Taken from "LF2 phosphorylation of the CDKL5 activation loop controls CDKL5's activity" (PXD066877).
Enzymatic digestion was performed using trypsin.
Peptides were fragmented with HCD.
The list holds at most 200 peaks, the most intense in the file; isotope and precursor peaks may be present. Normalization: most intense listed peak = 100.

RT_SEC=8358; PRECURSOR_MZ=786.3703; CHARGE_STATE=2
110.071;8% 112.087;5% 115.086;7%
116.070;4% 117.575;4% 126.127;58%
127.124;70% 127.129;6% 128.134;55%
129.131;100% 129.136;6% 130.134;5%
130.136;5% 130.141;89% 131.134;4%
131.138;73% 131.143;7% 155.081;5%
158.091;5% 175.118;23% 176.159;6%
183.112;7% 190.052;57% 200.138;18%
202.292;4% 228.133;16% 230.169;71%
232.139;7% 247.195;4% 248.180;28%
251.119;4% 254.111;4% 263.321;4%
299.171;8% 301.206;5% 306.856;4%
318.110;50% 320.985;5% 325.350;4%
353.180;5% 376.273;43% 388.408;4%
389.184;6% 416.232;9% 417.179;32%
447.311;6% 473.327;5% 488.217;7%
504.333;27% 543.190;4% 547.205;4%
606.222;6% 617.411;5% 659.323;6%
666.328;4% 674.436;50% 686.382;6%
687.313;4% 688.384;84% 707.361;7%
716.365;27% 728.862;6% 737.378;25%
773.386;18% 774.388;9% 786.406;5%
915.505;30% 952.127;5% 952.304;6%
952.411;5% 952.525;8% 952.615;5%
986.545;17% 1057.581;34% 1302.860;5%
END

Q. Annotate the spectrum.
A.
376.273  y1 +K(tmt)
504.333  y2 +Q
617.411  y3 +I
674.436  y4 +G
190.052  b1 +(ac)-M(ox)
318.110  b2 +Q
417.179  b3 +V
488.217  b4 +A
915.505  y7-H3PO4
986.545  y8-H3PO4
1057.581  y9-H3PO4
254.111  b2-CH4SO
353.180  b3-CH4SO
389.184  a3
737.378  precursor-H3PO4^2+
200.138  int. QV-CO
228.133  int. QV
299.171  int. QVA
230.169  whole tag
126.127  reporter
127.124  reporter
127.129  reporter
128.134  reporter
129.131  reporter
129.136  reporter
130.134  reporter
130.136  reporter
130.141  reporter
131.134  reporter
131.138  reporter
131.143  reporter

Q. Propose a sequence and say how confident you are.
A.
#1 (ac)-M(ox)QVAAGS(ph)DGIQK(tmt), 0.99

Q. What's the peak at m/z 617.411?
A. Ion: y3. m/z: 617.411. Corresponds to the last 3 residues (IQK), charge 1+.